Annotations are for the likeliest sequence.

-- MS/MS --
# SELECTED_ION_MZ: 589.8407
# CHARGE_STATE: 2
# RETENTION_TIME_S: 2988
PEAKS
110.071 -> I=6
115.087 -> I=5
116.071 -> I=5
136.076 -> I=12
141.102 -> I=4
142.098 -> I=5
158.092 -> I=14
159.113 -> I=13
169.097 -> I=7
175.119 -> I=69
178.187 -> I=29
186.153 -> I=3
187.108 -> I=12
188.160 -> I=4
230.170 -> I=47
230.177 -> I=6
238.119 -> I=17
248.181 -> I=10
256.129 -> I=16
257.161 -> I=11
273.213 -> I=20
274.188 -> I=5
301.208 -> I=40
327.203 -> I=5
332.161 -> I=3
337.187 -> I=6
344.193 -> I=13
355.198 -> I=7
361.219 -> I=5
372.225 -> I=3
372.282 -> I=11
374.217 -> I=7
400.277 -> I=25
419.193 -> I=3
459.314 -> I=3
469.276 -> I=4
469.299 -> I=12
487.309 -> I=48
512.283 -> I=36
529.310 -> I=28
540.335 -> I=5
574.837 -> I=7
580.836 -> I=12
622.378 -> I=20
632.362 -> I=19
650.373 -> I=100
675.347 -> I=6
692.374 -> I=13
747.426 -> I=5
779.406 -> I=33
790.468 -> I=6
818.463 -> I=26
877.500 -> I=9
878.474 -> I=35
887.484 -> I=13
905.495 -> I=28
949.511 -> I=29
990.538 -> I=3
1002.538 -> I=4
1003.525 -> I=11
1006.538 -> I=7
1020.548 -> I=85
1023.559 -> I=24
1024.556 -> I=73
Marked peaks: 175.12 is y1 +R, 274.19 is y2 +V, 361.22 is y3 +S, 529.31 is y5 +PA, 692.37 is y6 +Y, 779.41 is y7 +S, 878.47 is y8 +V, 301.21 is b1 +[TMT6plex]-A, 400.28 is b2 +V, 487.31 is b3 +S, 650.37 is b4 +Y, 747.43 is b5 +P, 818.46 is b6 +A, 905.50 is b7 +S, 158.09 is y1-NH3, 257.16 is y2-NH3, 344.19 is y3-NH3, 512.28 is y5-NH3, 675.35 is y6-NH3, 469.30 is b3-H2O, 632.36 is b4-H2O, 887.48 is b7-H2O, 273.21 is a1, 372.28 is a2, 459.31 is a3, 622.38 is a4, 790.47 is a6, 877.50 is a7, 580.84 is parent-H2O^2, 141.10 is int. PA-CO, 159.11 is int. VS-CO, 169.10 is int. PA, 187.11 is int. VS, 238.12 is int. PAS-H2O, 256.13 is int. PAS, 332.16 is int. YPA, 355.20 is int. PASV, 419.19 is int. SYPA, 136.08 is Imm-Y, 230.17 is tag ion
Peptide: [TMT6plex]-AVSYPASVR, very high, 99%
Mods: a TMT 6/10/11-plex tag on the N-terminus
Molecular formula: C50[13C]4H88N13[15N]O15
Intensity explained: 70%
Cleavages seen: 8 of 8
Protein: Tenascin-X (TNXB, P22105)
Position in protein: 915-923
Neutral mass: 1177.667 Da

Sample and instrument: In terms of species, the sample is from Homo sapiens. The sample was digested using trypsin. Fragmentation was carried out by HCD, with Q Exactive as the instrument.